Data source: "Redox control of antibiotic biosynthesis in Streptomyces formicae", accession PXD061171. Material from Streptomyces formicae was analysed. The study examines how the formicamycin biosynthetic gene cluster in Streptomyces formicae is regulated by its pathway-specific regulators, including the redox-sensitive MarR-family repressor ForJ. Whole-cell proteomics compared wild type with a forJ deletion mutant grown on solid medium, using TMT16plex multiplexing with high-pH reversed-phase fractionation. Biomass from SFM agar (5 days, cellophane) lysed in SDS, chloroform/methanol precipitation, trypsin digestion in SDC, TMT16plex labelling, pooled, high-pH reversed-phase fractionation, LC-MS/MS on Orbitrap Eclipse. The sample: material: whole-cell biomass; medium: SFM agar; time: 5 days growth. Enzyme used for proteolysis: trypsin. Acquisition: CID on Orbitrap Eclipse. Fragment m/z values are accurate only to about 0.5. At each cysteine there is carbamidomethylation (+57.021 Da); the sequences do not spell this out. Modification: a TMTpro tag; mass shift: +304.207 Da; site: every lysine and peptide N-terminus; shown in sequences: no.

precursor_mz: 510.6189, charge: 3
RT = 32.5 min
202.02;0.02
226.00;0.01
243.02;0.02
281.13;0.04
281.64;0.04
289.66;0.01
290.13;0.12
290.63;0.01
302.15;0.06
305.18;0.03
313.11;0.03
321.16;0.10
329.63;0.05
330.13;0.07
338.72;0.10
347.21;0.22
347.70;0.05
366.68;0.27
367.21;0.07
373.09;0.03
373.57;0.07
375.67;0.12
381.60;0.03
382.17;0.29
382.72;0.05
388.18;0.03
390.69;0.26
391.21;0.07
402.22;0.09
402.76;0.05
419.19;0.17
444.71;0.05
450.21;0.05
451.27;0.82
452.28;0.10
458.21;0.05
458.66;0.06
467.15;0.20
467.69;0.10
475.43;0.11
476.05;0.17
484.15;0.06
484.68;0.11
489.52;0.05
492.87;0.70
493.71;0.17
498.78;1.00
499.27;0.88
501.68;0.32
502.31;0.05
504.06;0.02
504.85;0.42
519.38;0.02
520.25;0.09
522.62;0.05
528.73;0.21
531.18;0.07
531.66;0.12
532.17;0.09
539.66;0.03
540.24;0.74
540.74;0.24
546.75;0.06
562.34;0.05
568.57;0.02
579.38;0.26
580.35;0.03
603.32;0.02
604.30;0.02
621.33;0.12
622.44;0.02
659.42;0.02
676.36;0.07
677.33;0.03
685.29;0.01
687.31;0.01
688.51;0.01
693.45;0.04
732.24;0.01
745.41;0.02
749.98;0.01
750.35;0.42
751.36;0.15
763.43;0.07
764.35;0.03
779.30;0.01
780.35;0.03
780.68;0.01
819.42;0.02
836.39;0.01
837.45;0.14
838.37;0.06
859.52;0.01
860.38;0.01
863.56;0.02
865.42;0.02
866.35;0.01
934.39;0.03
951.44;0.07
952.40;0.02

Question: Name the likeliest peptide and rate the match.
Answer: SQTESNQK (confidence 0.99)

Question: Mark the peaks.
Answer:
y2++	290.13
y3++	347.21
b4-H2O++	366.68
b4++	375.67
y4++	390.69
b5++	419.19
y1	451.27
y1 13C	452.28
b2-H2O	502.31
prec-H2O+++	504.85
b2	520.25
b7++	540.24
y2-NH3	562.34
y2	579.38
y2 13C	580.35
b3-H2O	603.32
b3-NH3	604.30
b3	621.33
b3 13C	622.44
y3-NH3	676.36
y3-NH3 13C	677.33
y3	693.45
b4	750.35
b4 13C	751.36
y4	780.35
b5	837.45
b5 13C	838.37
b6	951.44
b6 13C	952.40

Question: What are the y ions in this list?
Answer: y1, y2, y3 and y4.

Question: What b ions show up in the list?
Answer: b2, b3, b4, b5, b6 and b7.

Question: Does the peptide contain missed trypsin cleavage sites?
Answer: No.

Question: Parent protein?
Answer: Glutathione hydrolase proenzyme (KY5_6696, A0A291QJS0), residues 172 to 179.